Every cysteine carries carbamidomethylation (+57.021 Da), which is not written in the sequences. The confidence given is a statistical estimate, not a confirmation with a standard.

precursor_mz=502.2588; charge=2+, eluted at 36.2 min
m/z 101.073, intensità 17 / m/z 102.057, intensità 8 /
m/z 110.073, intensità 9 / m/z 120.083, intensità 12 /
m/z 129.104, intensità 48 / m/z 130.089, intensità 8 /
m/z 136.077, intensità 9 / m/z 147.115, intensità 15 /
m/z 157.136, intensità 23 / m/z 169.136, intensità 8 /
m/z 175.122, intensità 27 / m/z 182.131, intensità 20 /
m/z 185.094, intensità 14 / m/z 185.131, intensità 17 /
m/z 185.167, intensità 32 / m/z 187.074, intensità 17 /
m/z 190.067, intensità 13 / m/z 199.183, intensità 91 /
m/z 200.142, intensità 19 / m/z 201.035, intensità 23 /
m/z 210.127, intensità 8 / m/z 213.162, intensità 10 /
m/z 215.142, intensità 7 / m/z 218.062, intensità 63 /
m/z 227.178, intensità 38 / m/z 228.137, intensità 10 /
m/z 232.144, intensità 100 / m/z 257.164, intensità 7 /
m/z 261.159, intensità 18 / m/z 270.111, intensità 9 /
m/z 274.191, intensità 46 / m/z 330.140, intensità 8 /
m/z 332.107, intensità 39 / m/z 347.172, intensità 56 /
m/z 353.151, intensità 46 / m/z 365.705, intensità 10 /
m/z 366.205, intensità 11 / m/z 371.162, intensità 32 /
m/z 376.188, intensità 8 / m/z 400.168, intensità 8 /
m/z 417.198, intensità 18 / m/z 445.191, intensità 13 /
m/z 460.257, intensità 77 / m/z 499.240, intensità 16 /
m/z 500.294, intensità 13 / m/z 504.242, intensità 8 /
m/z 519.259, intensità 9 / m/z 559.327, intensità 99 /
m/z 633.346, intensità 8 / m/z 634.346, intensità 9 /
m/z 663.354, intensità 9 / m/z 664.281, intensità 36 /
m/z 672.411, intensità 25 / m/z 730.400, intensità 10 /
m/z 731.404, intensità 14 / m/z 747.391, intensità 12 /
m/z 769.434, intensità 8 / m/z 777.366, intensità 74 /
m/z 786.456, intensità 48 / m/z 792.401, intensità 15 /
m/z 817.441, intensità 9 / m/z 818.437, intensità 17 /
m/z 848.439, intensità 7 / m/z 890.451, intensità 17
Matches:
1. GCNIVLN[Deamidated]GR (confident, 99%)
Modified residues: deamidation on N7
Monoisotopic mass: 1002.4917 Da
Share of listed intensity explained: 38%
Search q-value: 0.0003
Protein match: 3-oxoacyl-[acyl-carrier-protein] reductase (fabG, A0AAW8RB06)
Position in protein: 29-37
Measured neutral mass: 1002.503 Da
Residues whose order the peaks leave open: G1-C2
Assignments:
175.12  y(1)
190.07  a(2)
218.06  b(2)
232.14  y(2)
332.11  b(3)
347.17  y(3)
417.20  a(4)
445.19  b(4)
460.26  y(4)
559.33  y(5)
672.41  y(6)
769.43  y(7)-NH3
786.46  y(7)

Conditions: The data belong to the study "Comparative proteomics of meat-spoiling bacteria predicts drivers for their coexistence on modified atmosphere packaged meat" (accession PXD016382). Experimental condition: material: bacterial cells; medium: meat simulation medium; time: exponential growth phase. Protease: trypsin. Instrument = Q Exactive HF-X; fragmentation = HCD.